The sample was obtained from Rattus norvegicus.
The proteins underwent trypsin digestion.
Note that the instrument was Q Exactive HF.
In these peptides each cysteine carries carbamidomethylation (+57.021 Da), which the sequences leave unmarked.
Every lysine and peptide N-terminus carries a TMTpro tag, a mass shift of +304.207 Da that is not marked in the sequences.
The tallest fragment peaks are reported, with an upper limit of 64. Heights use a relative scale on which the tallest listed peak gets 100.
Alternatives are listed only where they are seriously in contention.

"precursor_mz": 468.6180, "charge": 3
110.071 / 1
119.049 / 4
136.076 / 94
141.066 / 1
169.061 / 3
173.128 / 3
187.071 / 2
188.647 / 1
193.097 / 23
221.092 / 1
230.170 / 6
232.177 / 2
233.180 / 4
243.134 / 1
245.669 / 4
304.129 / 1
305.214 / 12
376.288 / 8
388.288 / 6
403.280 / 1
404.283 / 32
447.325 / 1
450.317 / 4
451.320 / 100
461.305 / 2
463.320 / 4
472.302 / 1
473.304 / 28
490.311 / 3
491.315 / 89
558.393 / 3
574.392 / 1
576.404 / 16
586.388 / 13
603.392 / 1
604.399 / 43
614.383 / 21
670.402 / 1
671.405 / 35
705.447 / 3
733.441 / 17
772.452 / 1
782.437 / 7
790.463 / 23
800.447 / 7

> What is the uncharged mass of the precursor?
Using (m/z − 1.00728) × 3, the mass is 1402.832 Da.

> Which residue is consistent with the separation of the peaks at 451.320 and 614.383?
A difference of 163.063 is observed; it matches tyrosine (Y), residue mass 163.063.

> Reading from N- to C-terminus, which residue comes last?
K (lysine).

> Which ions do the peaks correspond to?
451.320  y1
614.383  y2
671.405  y3
800.447  y4
404.283  b1
491.315  b2
604.399  b3
733.441  b4
790.463  b5
782.437  y4-H2O
473.304  b2-H2O
586.388  b3-H2O
772.452  b5-H2O
376.288  a1
463.320  a2
576.404  a3
705.447  a4
169.061  internal-EG-H2O
187.071  internal-EG
193.097  internal-GY-CO
221.092  internal-GY
243.134  internal-IE
136.076  Y immonium
305.214  intact tag

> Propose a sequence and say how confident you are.
VSIEGYK
Posterior probability: 0.99

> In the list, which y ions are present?
y1, y2, y3 and y4.

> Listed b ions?
b1, b2, b3, b4 and b5.